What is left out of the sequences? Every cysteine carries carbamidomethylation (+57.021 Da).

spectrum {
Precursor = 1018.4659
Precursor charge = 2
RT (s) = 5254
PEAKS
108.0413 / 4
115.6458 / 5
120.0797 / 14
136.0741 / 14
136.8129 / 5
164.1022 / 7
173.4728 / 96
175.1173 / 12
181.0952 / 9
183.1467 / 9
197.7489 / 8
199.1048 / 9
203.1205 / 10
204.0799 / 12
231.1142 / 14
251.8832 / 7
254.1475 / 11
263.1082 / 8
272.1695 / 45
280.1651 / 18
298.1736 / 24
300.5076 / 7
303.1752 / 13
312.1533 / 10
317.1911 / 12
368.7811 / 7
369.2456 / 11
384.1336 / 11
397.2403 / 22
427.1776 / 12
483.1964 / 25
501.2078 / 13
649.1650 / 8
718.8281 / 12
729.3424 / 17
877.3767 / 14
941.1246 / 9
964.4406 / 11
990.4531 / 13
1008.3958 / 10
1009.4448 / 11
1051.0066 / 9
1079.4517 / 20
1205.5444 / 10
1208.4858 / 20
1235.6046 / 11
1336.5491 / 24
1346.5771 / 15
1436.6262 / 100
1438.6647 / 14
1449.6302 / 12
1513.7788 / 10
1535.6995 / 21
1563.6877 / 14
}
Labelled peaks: 175.1173 = y_1, 303.1752 = y_2, 877.3767 = y_7, 1079.4517 = y_9, 1208.4858 = y_10, 1336.5491 = y_11, 1449.6302 = y_12, 1563.6877 = y_13, 231.1142 = b_2, 203.1205 = a_2, 1009.4448 = precursor-H2O^2
Candidate: VMLENLQEAMEAQMDQR
Chance of being right: 99%
Modifications: none; Molecular formula: C82H138N24O30S3; Monoisotopic mass: 2034.9173 Da; Intensity explained: 19%; Bond coverage: 9 of 16; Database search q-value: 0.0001; Precursor neutral mass: 2034.917 Da

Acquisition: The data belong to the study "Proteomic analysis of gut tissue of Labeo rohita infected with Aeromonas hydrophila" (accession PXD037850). Sampled organism(s): Labeo rohita. The sample: material: intestine tissue; treatment: vehicle (PBS injection); time: 48 hours post infection. The digesting enzyme was trypsin. Fragmentation: HCD; instrument: Orbitrap Fusion.